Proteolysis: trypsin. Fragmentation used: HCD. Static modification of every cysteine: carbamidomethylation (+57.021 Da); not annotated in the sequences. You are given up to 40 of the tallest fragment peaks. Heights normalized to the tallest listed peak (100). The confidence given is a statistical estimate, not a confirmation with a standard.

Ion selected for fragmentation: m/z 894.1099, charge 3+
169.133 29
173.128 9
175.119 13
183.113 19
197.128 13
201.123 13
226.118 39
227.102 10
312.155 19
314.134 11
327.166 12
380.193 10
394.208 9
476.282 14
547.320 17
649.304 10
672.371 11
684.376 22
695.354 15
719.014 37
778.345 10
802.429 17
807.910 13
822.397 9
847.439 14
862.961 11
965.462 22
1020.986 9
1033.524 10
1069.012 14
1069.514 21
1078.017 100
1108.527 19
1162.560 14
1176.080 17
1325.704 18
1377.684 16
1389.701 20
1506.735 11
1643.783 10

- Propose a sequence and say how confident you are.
  LSEPVPQTNAHESKEWYHASLTR
Est. probability: 0.99

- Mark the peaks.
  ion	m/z
internal PV-28	169.133
a2	173.128
y1	175.119
b2-18	183.113
internal PV	197.128
b2	201.123
internal PQ	226.118
internal EP	227.102
b3-18	312.155
internal SEP	314.134
internal PQT	327.166
y4	476.282
y5	547.320
internal PQTNAH	649.304
y6	684.376
y13^2	822.397
y7	847.439
y16^2	965.462
y17-17^2	1020.986
y8	1033.524
y18-18^2	1069.012
y18-17^2	1069.514
y18^2	1078.017
y9	1162.560
y20^2	1176.080
y11	1377.684
y12	1506.735
y13	1643.783

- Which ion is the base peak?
  m/z 1078.017 = y18^2; the last 18 residues (PQTNAHESKEWYHASLTR), charge 2+.

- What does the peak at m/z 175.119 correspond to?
  m/z 175.119 is labelled y1, which refers to the last residue (R), charge 1+.

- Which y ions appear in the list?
  y1, y4, y5, y6, y7, y8, y9, y11, y12, y13, y16, y18 and y20.